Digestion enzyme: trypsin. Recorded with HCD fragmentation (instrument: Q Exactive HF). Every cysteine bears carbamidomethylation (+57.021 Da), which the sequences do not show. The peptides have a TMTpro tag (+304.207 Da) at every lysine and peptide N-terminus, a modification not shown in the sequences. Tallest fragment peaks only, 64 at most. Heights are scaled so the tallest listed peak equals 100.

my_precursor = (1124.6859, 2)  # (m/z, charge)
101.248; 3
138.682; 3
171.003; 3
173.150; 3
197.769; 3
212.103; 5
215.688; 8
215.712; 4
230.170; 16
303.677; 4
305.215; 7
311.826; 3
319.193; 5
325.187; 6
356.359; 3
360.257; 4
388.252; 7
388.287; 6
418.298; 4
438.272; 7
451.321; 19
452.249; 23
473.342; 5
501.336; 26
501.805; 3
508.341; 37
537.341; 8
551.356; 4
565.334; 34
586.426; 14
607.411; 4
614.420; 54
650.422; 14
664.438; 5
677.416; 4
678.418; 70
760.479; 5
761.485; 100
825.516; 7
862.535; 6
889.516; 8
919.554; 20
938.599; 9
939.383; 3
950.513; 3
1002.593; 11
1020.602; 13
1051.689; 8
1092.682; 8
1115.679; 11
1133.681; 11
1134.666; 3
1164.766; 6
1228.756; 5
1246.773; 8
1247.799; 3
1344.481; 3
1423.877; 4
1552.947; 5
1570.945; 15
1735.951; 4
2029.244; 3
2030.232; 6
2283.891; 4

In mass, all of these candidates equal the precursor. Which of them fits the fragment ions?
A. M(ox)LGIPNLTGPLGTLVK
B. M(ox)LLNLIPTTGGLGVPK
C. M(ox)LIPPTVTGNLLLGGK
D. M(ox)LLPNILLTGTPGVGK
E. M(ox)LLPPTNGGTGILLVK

D

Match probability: 99%
Peak identities:
* 761.49 = y5
* 678.42 = b3
* 614.42 = b3-CH4SO
* 508.34 = y2
* 565.33 = b2
* 501.34 = b2-CH4SO
* 452.25 = b1
* 919.55 = y7
* 451.32 = y1
* 1570.95 = y13
* 650.42 = a3
* 1020.60 = y8
* 1002.59 = b6
* 1133.68 = y9
* 1115.68 = b7
* 938.60 = b6-CH4SO
* 1092.68 = p-CH4SO²⁺
* 537.34 = a2
* 889.52 = b5
* 1246.77 = y10
* 1051.69 = b7-CH4SO
* 305.22 = intact tag
* 825.52 = b5-CH4SO
* 438.27 = internal LLPN
* 325.19 = internal LPN
* 862.54 = y6
* 1164.77 = b8-CH4SO
* 1228.76 = b8
* 1552.95 = y13-H2O
* 212.10 = internal PN
* 664.44 = y4
* 551.36 = internal PNILL
* 1423.88 = b11-CH4SO
* 607.41 = y3
* 501.81 = y8-H2O²⁺